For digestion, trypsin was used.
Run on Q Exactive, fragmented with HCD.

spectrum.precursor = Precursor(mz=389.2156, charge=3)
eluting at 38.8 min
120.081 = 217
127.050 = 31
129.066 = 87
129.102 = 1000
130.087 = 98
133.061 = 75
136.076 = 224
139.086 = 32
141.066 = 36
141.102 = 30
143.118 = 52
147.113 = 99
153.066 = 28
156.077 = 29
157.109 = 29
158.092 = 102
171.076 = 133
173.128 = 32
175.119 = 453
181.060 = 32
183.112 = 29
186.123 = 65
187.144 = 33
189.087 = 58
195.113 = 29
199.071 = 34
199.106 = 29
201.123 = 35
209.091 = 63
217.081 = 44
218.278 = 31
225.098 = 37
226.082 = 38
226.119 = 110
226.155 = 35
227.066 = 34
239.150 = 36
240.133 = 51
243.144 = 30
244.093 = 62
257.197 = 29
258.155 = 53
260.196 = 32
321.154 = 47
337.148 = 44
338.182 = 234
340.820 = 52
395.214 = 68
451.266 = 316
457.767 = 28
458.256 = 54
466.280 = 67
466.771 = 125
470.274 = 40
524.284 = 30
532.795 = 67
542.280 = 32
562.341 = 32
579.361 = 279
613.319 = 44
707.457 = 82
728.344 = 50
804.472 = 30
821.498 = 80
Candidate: TDQNKKIYR [99%]
Mods: none
Mass error: -0.1 ppm
Share of listed intensity explained: 40%
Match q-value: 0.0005
Order not shown by the fragments: none
Marked peaks:
* 175.12 = y1
* 338.18 = y2
* 451.27 = y3
* 579.36 = y4
* 707.46 = y5
* 821.50 = y6
* 532.80 = y8++
* 217.08 = b2
* 157.11 = y1-H2O
* 158.09 = y1-NH3
* 321.15 = y2-NH3
* 804.47 = y6-NH3
* 466.77 = y7-NH3++
* 524.28 = y8-NH3++
* 199.07 = b2-H2O
* 189.09 = a2
* 136.08 = imm(Y)